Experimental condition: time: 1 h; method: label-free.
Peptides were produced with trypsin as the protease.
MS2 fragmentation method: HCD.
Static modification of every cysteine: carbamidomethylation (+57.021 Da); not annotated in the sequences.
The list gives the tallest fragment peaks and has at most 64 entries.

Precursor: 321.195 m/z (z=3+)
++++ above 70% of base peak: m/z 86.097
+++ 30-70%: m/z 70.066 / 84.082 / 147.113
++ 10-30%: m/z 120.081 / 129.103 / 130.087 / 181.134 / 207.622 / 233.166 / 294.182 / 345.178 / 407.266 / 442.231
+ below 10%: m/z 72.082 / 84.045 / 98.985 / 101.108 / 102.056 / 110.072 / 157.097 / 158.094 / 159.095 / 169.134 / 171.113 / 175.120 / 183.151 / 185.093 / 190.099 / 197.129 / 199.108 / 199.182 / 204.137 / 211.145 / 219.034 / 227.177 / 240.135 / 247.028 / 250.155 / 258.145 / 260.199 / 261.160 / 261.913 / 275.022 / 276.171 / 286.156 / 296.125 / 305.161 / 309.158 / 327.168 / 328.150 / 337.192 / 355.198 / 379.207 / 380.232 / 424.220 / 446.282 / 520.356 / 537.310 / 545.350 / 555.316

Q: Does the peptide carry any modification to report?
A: No modification to report.

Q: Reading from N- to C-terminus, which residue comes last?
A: It is lysine (K).

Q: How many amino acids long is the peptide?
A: The peptide is 8 residues long.

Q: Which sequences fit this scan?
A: KESPLLFK, probability 0.99

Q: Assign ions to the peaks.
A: {"86.097": "imm L/I", "70.066": "imm P", "147.113": "y1", "84.082": "imm K-NH3", "129.103": "y1-H2O", "294.182": "y2", "120.081": "imm F", "345.178": "b3", "130.087": "y1-NH3", "407.266": "y3", "233.166": "LF-CO internal", "442.231": "b4", "424.220": "b4-H2O", "101.108": "a1", "240.135": "b2-H2O", "258.145": "b2", "327.168": "b3-H2O", "328.150": "b3-NH3", "276.171": "y2-H2O", "555.316": "b5", "261.160": "LF internal", "185.093": "SP internal", "157.097": "SP-CO internal", "84.045": "imm E-H2O", "199.182": "LL-CO internal", "204.137": "y3++", "520.356": "y4", "537.310": "b5-H2O", "211.145": "PL internal", "102.056": "imm E", "227.177": "LL internal", "183.151": "PL-CO internal"}

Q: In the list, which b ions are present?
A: b2, b3, b4 and b5.

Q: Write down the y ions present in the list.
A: y1, y2, y3 and y4.